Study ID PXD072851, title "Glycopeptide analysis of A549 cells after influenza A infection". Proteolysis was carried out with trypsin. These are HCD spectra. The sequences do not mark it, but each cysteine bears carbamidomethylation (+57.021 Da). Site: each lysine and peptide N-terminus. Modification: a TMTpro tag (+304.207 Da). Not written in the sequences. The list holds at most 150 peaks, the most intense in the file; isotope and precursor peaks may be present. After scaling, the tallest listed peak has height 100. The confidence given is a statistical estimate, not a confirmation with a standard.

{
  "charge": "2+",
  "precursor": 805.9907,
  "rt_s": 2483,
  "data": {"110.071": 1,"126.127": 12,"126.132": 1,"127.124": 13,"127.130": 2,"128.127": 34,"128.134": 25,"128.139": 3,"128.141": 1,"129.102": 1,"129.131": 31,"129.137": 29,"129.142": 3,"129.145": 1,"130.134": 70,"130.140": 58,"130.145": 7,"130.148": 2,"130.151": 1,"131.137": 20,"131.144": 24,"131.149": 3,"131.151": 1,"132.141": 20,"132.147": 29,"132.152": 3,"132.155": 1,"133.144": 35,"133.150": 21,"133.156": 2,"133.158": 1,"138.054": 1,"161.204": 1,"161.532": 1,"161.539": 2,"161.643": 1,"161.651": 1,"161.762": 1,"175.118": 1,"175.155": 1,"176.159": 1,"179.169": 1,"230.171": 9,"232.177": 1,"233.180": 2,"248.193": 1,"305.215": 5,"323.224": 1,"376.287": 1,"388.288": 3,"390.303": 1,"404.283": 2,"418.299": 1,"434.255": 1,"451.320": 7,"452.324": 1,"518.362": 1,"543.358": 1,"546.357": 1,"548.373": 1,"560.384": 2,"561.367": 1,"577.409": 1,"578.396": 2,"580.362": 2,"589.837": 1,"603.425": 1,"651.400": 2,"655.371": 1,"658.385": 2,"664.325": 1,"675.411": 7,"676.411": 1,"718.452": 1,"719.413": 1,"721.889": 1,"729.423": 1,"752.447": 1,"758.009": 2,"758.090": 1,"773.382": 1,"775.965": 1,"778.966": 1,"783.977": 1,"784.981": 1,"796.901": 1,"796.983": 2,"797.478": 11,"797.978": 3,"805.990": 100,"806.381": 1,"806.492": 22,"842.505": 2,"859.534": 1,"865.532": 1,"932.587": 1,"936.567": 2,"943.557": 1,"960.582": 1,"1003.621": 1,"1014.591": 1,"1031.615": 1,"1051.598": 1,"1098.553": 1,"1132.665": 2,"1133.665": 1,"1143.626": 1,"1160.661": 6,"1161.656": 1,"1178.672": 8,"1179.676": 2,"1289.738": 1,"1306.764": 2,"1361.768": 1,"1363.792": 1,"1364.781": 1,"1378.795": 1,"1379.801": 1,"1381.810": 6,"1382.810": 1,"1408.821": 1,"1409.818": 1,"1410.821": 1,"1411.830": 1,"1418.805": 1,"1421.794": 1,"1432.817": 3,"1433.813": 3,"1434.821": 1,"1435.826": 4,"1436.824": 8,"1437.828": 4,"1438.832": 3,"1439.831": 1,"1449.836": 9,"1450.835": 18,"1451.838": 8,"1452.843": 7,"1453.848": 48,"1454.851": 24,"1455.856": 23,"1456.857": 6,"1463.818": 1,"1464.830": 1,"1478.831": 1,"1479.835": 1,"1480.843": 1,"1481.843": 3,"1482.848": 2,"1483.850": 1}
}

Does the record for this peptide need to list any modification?
No modification to report.

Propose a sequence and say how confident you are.
VRDALTAEK (0.99)

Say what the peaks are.
y(1) 451.32; y(2) 580.36; y(3) 651.40; y(4) 752.45; y(5) 865.53; y(6) 936.57; y(7) 1051.60; b(1) 404.28; b(2) 560.38; b(3) 675.41; b(5) 859.53; b(6) 960.58; b(7) 1031.62; b(8) 1160.66; b(2)-17 543.36; b(3)-17 658.39; b(4)-17 729.42; b(5)-17 842.51; b(6)-17 943.56; b(7)-17 1014.59; b(8)-17 1143.63; a(1) 376.29; a(6) 932.59; a(7) 1003.62; a(8) 1132.67; p-18(2+) 796.98; p-17(2+) 797.48; p(2+) 805.99; intact tag 305.22; reporter 126.13; reporter 126.13; reporter 127.12; reporter 127.13; reporter 128.13; reporter 128.13; reporter 128.14; reporter 128.14; reporter 129.13; reporter 129.14; reporter 129.14; reporter 129.15; reporter 130.13; reporter 130.14; reporter 130.15; reporter 130.15; reporter 131.14; reporter 131.14; reporter 131.15; reporter 131.15; reporter 132.14; reporter 132.15; reporter 132.15; reporter 132.16; reporter 133.14; reporter 133.15; reporter 133.16; y(1) M+1 452.32; b(3) M+1 676.41; p-17(2+) M+1 797.98; p(2+) M+1 806.49; a(8) M+1 1133.67; b(8) M+1 1161.66

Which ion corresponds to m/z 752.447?
The peak at m/z 752.447 belongs to y(4), i.e. the last 4 residues (TAEK), charge 1+.